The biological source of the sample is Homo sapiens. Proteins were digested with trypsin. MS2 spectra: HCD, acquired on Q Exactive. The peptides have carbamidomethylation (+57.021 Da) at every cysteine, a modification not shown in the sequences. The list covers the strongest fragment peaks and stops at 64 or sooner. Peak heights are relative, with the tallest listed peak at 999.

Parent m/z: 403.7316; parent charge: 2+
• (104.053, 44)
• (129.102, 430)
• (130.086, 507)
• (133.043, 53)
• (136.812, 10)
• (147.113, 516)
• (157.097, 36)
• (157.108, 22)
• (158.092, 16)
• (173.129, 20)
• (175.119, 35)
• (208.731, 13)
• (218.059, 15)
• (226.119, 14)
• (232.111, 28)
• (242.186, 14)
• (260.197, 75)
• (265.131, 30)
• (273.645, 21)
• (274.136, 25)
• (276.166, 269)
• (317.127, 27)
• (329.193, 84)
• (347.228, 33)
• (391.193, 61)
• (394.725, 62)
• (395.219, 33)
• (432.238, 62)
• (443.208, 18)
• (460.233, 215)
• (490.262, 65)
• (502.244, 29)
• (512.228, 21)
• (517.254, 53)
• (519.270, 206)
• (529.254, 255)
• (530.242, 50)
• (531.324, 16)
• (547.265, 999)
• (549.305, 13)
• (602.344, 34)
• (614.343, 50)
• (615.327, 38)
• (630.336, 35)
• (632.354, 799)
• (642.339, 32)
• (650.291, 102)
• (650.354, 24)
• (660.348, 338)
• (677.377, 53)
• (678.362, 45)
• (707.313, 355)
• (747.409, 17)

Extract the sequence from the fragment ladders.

Precursor at m/z 403.7316 and 2+, hence neutral mass 805.449 Da.

The y ions, taken from the C-terminus, build up from water plus a proton (19.018):
y1 147.113: +128.095 = K
y2 260.197: +113.084 = L/I
y3 347.228: +87.031 = S
y5 549.305: +202.077 = perhaps A + M, or D + S, or T + T (order unknown)
y6 650.354: +101.049 = T
Last y ion to whole peptide (MH+): 156.10 = R

b ladder, read from the N-terminal end, beginning with a proton (1.007):
b(n) 329.193: +328.186 = a stretch that the mass alone does not identify
b(n) 460.233: +131.040 = M
b(n) 547.265: +87.032 = S
b(n) 660.348: +113.083 = L/I
Remaining mass between the last b ion and MH+ - H2O: 128.10 = K

Across the two ladders, b 329.193 to the complement of y 549.305: 71.03 = A

The matching sequence is RTAMSIK, which has a calculated mass of 805.448 Da. The mass differences alone cannot distinguish L from I.

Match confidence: almost certain, 99%
Peak assignments: immonium M at 104.053 | y1-H2O at 129.102 | y1-NH3 at 130.086 | y1 at 147.113 | y2-H2O at 242.186 | y2 at 260.197 | b5-H2O++ at 265.131 | b5++ at 274.136 | b3 at 329.193 | y3 at 347.228 | parent-H2O++ at 394.725 | parent-NH3++ at 395.219 | a4 at 432.238 | b4-NH3 at 443.208 | b4 at 460.233 | a5 at 519.270 | b5-H2O at 529.254 | b5-NH3 at 530.242 | b5 at 547.265 | y5 at 549.305 | a6 at 632.354 | b6-H2O at 642.339 | y6 at 650.354 | b6 at 660.348